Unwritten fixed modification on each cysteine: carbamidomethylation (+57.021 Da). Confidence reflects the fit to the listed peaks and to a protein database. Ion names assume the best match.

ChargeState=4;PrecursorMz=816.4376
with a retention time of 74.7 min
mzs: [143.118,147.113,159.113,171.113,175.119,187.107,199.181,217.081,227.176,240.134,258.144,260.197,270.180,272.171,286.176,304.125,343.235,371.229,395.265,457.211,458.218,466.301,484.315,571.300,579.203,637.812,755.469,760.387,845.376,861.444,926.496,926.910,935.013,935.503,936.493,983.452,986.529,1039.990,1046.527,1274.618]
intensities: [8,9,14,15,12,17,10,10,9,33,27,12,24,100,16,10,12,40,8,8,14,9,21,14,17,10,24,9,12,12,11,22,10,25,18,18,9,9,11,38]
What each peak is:
ion	m/z
y1	147.113
y2	260.197
y7	755.469
b2	187.107
b3	286.176
y3-H2O	371.229
a2	159.113
Interpretation: SVVLMSHLGRPDGVPMPDKYSLQPVAVELK, 60%

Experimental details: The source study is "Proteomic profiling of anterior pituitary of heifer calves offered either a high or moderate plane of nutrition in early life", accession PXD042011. In terms of species, the sample is from Bos taurus. The study asks how an enhanced plane of nutrition in early life affects the anterior pituitary proteome of heifer calves. Calves were fed a high or moderate plane of nutrition from 3 to 21 weeks of age. Anterior pituitary tissue was then harvested for label-free proteomics. Sample conditions: material: anterior pituitary; time: 21 weeks of age. Proteins were cut into peptides with trypsin. Instrument: Q Exactive HF, HCD.